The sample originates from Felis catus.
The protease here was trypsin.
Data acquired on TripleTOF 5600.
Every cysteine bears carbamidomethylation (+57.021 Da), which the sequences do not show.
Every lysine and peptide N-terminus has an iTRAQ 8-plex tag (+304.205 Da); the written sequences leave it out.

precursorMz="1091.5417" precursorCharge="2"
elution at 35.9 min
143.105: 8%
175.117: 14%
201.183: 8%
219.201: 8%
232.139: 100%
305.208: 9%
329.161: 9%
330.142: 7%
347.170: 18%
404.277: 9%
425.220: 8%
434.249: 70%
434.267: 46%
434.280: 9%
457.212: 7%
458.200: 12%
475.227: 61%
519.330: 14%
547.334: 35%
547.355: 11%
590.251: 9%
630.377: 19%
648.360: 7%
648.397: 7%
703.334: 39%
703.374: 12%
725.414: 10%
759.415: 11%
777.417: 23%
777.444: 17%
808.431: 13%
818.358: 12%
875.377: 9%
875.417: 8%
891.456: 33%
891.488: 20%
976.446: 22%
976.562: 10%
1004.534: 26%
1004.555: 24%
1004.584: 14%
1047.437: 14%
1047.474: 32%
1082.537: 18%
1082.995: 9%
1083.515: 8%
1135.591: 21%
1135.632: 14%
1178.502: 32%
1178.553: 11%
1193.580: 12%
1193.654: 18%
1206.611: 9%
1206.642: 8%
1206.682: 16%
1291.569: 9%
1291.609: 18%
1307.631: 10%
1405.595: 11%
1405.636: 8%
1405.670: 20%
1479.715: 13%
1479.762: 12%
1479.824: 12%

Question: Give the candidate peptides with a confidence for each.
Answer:
  EITENLMATGDLDQDGR - firm

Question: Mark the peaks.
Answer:
| m/z | ion |
|---|---|
| 232.139 | y2 |
| 434.249 | b1 |
| 475.227 | y4 |
| 703.334 | y6 |
| 547.334 | b2 |
| 1047.474 | y10 |
| 1178.502 | y11 |
| 1004.555 | b6 |
| 777.417 | b4 |
| 976.446 | y9 |
| 1135.591 | b7 |
| 891.488 | b5 |
| 630.377 | b3-H2O |
| 1291.609 | y12 |
| 347.170 | y3 |
| 1082.537 | p-H2O²⁺ |
| 175.117 | y1 |
| 1479.715 | b11 |
| 818.358 | y7 |
| 458.200 | y4-NH3 |
| 759.415 | b4-H2O |
| 976.562 | a6 |
| 875.377 | y8 |
| 329.161 | y3-H2O |
| 590.251 | y5 |
| 1405.636 | y13 |
| 1206.642 | b8 |
| 457.212 | y4-H2O |
| 648.397 | b3 |
| 330.142 | y3-NH3 |

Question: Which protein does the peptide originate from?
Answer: Lymphocyte cytosolic protein 1 (LCP1, A0ABI7ZKA3), residues 176 to 192.

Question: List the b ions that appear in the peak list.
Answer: b1, b2, b3, b4, b5, b6, b7, b8 and b11.

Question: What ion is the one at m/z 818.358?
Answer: m/z 818.358 = y7; the last 7 residues (DLDQDGR), charge 1+.